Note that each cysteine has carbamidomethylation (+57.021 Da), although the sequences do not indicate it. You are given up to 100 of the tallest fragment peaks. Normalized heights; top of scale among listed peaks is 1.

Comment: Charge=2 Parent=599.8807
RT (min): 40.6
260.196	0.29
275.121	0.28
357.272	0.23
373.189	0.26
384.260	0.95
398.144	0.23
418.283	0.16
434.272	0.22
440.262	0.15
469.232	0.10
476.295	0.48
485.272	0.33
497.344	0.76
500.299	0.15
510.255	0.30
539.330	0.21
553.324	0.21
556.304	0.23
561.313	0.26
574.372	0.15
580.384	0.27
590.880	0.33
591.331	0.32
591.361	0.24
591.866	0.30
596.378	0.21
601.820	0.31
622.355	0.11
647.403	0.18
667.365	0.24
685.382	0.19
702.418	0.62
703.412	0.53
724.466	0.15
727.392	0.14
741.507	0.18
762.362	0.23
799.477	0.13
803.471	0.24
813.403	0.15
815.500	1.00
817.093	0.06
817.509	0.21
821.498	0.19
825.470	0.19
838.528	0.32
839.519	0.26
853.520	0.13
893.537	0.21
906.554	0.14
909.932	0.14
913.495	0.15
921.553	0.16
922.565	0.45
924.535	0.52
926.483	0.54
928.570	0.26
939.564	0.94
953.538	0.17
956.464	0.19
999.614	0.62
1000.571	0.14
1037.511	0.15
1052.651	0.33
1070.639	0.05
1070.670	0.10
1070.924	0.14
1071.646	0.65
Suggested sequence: KAALIGAVNTIK - 99%
Modifications: none
Precursor mass error: +1.9 ppm
Intensity explained: 40%
Bond coverage: 9 of 11
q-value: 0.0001
Protein match: Shikimate dehydrogenase (SAMN05444388_105337, A0A1M5PDT7)
Organism: Flavobacterium johnsoniae
Ions assigned:
260.20: y2
702.42: y7
815.50: y8
928.57: y9
999.61: y10
1070.67: y11
384.26: b4
497.34: b5
724.47: b8
838.53: b9
939.56: b10
1052.65: b11
685.38: y7-NH3
821.50: b9-NH3
921.55: b10-H2O
590.88: precursor-H2O(2+)
591.36: precursor-NH3(2+)
591.87: precursor-NH3(2+) M+1

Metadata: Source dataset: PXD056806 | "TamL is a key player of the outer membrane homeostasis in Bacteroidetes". This one is from Flavobacterium johnsoniae. The sample: medium: CYE medium. The sample was digested using trypsin. Which instrument? timsTOF Pro.